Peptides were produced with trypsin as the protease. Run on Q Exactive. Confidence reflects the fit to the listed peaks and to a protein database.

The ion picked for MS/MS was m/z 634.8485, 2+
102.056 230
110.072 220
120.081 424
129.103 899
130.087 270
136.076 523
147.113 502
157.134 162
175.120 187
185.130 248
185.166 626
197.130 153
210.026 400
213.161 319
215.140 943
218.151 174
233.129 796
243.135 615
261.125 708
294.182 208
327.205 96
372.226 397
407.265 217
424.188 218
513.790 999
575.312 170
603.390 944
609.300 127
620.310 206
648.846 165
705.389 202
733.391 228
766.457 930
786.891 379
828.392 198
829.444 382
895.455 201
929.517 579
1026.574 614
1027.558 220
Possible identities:
  LEPYYPVLFK | almost certain, 99%
Elemental formula: C65H93N11O15
Monoisotopic mass: 1267.6853 Da
Explained intensity: 76%
Observed mass: 1267.682 Da
Order not shown by the fragments: L1-E2, P6-V7
Labelled peaks: 102.06 imm. E, 120.08 imm. F, 129.10 y(1)-H2O+, 130.09 y(1)-NH3+, 136.08 imm. Y, 147.11 y(1)+, 185.17 internal VL-CO, 197.13 internal PV, 213.16 internal VL, 215.14 a(2)+, 233.13 internal PY-CO, 243.14 b(2)+, 261.13 internal PY, 294.18 y(2)+, 407.27 y(3)+, 424.19 internal PYY, 513.79 y(8)++, 603.39 y(5)+, 620.31 internal PYYPV, 733.39 internal PYYPVL, 766.46 y(6)+, 929.52 y(7)+, 1026.57 y(8)+